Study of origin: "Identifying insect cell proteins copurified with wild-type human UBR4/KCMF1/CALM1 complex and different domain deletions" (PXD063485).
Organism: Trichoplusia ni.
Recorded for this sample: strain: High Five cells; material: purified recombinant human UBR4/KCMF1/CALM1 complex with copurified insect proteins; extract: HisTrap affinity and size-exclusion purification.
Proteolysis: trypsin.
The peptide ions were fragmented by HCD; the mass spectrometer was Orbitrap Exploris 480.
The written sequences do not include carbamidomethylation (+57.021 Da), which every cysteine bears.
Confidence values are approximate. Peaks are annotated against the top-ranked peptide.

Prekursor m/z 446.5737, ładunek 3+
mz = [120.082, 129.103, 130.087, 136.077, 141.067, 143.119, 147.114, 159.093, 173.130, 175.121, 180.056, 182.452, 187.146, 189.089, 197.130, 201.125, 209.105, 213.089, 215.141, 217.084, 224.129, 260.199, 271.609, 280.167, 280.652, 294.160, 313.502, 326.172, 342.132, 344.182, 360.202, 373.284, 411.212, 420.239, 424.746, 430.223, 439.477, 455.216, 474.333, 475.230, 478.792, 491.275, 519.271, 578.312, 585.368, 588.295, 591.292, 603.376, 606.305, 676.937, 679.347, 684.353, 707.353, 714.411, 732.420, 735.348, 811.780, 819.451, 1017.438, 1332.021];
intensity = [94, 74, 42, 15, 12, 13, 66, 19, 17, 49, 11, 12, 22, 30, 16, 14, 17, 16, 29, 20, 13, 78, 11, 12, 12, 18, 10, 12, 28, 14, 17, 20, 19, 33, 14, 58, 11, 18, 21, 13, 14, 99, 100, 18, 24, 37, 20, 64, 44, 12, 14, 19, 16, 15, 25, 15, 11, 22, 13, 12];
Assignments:
  147.114 y1
  260.199 y2
  373.284 y3
  187.146 y3^2+
  474.333 y4
  603.376 y5
  732.420 y6
  819.451 y7
  519.271 b5
  606.305 b6
  735.348 b7
  129.103 y1-H2O
  130.087 y1-NH3
  585.368 y5-H2O
  714.411 y6-H2O
  430.223 b4-H2O
  588.295 b6-H2O
  491.275 a5
  578.312 a6
  707.353 a7
  189.089 internal SE-CO
  197.130 internal TI-H2O
  215.141 internal TI
  217.084 internal SE
  326.172 internal ETI-H2O
  344.182 internal ETI
  120.082 imm. F
Leading candidate: RFGSASEETILK, 99%
Calculated mass: 1336.6987 Da; Mass error: +0.4 ppm; Share of listed intensity explained: 67%; Cleavages seen: 7 of 11; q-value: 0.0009; From protein: Protein enabled (LOC113505047, A0A7E5WRE6); Protein's organism: Trichoplusia ni; Order not fixed by the main ion series: R1-A5